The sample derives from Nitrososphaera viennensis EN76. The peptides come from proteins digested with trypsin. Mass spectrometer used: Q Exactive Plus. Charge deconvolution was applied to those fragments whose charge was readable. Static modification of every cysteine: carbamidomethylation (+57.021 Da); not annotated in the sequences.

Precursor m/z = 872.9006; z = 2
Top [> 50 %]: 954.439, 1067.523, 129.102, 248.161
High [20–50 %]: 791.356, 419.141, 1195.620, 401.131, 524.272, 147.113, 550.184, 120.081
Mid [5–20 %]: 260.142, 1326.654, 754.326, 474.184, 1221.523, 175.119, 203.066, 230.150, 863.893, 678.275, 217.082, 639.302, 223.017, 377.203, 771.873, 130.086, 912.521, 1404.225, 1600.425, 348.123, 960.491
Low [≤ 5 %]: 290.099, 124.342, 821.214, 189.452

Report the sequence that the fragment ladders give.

Given a precursor m/z of 872.9006 and a charge of 2+, the neutral mass equals 1743.787 Da.

y-ion series, C-terminus onward, starting at 19.018 (water plus a proton):
y1 147.113: +128.095 = K
y2 248.161: +101.048 = T
y3 377.203: +129.042 = E
y4 524.272: +147.069 = F
y5 639.302: +115.030 = D
y6 754.326: +115.024 = D
y8 954.439: +200.113 = possibly L/I + S, or T + V
y9 1067.523: +113.084 = L/I
y10 1195.620: +128.097 = K
y11 1326.654: +131.034 = M
Between the last y ion and the whole peptide (MH+): 418.14 = an unread stretch

For the b series, read from the N-terminus and start from a proton (1.007):
b2 203.066: +202.059 = possibly A + M, or D + S
b3 290.099: +87.033 = S
b4 419.141: +129.042 = E
b5 550.184: +131.043 = M
b6 678.275: +128.091 = K
b7 791.356: +113.081 = L/I
b(n) 1221.523: +430.167 = an unread stretch

From these steps alone: <gap 202.059>SEMKL<gap 200.113>DDFETK. Leu and Ile weigh the same, so both are written L.

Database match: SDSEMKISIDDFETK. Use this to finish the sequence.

SD weighs 202.059, for the gap of 202.059.
SI weighs 200.116, for the gap of 200.113.
Its calculated mass is 1743.787 Da, and the precursor gives 1743.787.

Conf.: 99%
Labelled peaks: 147.113 [y1 +K]; 248.161 [y2 +T]; 377.203 [y3 +E]; 524.272 [y4 +F]; 639.302 [y5 +D]; 754.326 [y6 +D]; 954.439 [y8 +SI]; 1067.523 [y9 +I]; 1195.620 [y10 +K]; 1326.654 [y11 +M]; 771.873 [y13^2+ +SE]; 203.066 [b2 +SD]; 290.099 [b3 +S]; 419.141 [b4 +E]; 550.184 [b5 +M]; 678.275 [b6 +K]; 791.356 [b7 +I]; 1221.523 [b11]; 129.102 [y1-18]; 130.086 [y1-17]; 230.150 [y2-18]; 401.131 [b4-18]; 863.893 [parent-18^2+]; 217.082 [internal SE]; 260.142 [internal MK]; 348.123 [internal SEM]; 120.081 [Imm-F]